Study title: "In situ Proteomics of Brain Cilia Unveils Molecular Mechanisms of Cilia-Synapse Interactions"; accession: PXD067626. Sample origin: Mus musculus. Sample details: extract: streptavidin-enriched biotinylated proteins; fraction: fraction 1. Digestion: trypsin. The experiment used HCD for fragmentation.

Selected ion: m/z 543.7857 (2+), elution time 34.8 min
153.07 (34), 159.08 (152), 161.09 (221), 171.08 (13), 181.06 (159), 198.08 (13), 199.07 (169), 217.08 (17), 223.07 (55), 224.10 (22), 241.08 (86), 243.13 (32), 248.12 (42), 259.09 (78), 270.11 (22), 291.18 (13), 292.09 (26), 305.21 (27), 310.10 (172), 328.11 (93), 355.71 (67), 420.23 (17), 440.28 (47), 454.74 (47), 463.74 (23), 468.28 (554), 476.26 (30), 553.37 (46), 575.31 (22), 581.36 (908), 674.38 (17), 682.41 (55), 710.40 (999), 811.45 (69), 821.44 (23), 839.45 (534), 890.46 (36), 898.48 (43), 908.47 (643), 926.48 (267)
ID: [TMTpro]-YIEESAA, probable, 95%
Elemental formula: C42[13C]7H76N8[15N]2O17
Calculated mass: 1085.5565 Da
Explained intensity: 85%
Organism: Mus musculus
Measured neutral mass: 1085.557 Da
Peak identities: 710.40 = b3 | 581.36 = b2 | 908.47 = b5-H2O | 468.28 = b1 | 839.45 = b4 | 926.48 = b5 | 161.09 = y2 | 199.07 = int(ES-H2O) | 159.08 = int(SA) | 241.08 = int(EE-H2O) | 259.09 = int(EE) | 811.45 = a4 | 682.41 = a3 | 440.28 = a1 | 553.37 = a2 | 898.48 = a5 | 248.12 = y3 | 243.13 = int(IE) | 305.21 = intact tag | 821.44 = b4-H2O | 217.08 = int(ES)